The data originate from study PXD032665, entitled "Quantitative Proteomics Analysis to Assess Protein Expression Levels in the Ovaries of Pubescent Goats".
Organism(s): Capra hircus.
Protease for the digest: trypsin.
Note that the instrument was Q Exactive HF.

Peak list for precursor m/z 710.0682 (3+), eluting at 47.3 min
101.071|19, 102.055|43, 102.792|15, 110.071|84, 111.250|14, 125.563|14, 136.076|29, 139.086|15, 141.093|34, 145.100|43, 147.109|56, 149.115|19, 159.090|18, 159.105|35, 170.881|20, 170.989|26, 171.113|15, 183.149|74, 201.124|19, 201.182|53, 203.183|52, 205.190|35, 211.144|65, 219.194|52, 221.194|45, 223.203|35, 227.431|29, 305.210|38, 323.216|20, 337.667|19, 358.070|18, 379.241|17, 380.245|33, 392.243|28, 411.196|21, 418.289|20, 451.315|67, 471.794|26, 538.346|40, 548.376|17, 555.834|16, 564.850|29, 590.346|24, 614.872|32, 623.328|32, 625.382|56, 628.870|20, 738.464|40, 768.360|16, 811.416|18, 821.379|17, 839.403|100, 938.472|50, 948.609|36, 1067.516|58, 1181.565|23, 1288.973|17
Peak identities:
451.315	y1+ +K[iTRAQ8plex]
538.346	y2+ +S
625.382	y3+ +S
738.464	y4+ +L
948.609	y6+ +PL
392.243	b1+ +[iTRAQ8plex]-S
623.328	b4+ +SGS
839.403	b6+ +SE
938.472	b7+ +V
1067.516	b8+ +E
102.055	E immonium
305.210	whole tag
Possible peptides:
  [iTRAQ8plex]-SSGSSEVELPLLSSK[iTRAQ8plex]	very high, 99%
Mods: an iTRAQ 8-plex tag on the N-terminus and an iTRAQ 8-plex tag on K15; Formula: C78[13C]14H158N22[15N]2O32; Calculated mass: 2127.1884 Da; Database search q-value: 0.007; Protein's organism: Capra hircus; Observed mass: 2127.183 Da; Specificity: one end was not made by the enzyme